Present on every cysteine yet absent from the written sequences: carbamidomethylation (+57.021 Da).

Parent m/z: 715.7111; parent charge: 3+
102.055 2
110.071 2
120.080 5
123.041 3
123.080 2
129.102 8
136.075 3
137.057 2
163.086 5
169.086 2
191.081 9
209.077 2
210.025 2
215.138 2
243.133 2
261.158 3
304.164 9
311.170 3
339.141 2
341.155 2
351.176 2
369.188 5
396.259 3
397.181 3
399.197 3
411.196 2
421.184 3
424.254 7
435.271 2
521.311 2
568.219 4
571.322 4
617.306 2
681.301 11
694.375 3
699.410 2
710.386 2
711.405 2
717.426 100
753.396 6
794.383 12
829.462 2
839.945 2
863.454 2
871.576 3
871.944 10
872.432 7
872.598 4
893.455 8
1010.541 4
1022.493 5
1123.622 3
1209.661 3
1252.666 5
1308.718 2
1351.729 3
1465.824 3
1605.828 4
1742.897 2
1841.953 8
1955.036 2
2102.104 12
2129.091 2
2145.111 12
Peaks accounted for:
- Imm-E, 102.06
- Imm-H, 110.07
- Imm-F, 120.08
- y1-18, 129.10
- a1, 163.09
- b1, 191.08
- y2, 261.16
- b2, 304.16
- y5^2, 341.16
- internal-VHN, 351.18
- y3, 421.18
- y4, 568.22
- y5-64, 617.31
- y5, 681.30
- parent-64^3, 694.38
- b6, 753.40
- y6, 794.38
- y7-64, 829.46
- y14-64^2, 839.95
- y14^2, 871.94
- y7, 893.46
- b8, 1010.54
- y8, 1022.49
- b9, 1123.62
- b10, 1252.67
- b11, 1351.73
- y13, 1605.83
- y14, 1742.90
- y15, 1841.95
- y16, 1955.04
- parent, 2145.11
Best candidate: [Carbamyl]-FLVHNVKELEVLLM[Oxidation]CNK [85%]
Chemical formula: C95H157N25O27S2
Explained intensity: 44%
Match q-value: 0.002
Protein match: Large ribosomal subunit protein eL32 (RPL32, P62910)
Position in protein: 77-93
Precursor neutral mass: 2144.111 Da
Residues the ladder does not order: N5-V6, K7-E8, N16-K17

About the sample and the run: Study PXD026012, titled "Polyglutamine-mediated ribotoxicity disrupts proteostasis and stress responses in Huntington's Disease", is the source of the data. Species in the dataset: Homo sapiens and Mus musculus. Conditions of this sample: method: HCD, Orbitrap MS/MS peak list (MaxQuant). Digested with trypsin. Where isotope peaks gave a fragment's charge, it was converted to its singly charged m/z.